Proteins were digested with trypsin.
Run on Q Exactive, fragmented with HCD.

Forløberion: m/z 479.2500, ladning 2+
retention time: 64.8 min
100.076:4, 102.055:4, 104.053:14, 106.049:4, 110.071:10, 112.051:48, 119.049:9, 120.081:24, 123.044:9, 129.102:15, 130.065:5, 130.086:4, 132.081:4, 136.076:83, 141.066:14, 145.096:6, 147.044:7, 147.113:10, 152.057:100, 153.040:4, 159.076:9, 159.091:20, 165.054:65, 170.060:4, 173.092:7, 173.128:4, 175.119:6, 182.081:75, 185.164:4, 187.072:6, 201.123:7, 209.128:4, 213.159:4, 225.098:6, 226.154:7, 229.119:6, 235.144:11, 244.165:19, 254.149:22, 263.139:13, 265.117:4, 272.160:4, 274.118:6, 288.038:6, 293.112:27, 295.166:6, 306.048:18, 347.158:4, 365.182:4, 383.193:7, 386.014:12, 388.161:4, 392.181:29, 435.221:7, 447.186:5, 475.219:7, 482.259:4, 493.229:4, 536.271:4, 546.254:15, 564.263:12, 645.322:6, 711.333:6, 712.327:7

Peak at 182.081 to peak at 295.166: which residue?
Here the gap is 113.085, a match for leucine or isoleucine (L/I) with its residue mass of 113.084.

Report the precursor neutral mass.
It comes to 956.485 Da, via (m/z − 1.00728) × 2.

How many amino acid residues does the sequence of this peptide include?
Length: 8 residues.

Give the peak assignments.
immonium E (102.055); immonium Y (136.076); a2 (145.096); b2 (173.092); y1 (182.081); a3 (244.165); b3-H2O (254.149); b3 (272.160); y2 (295.166); internal VYE (392.181); b4 (435.221); internal TVYE (493.229); a5 (536.271); b5-H2O (546.254); b5 (564.263); b6-H2O (645.322)

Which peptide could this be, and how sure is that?
ATVYEVIY
Confidence: confident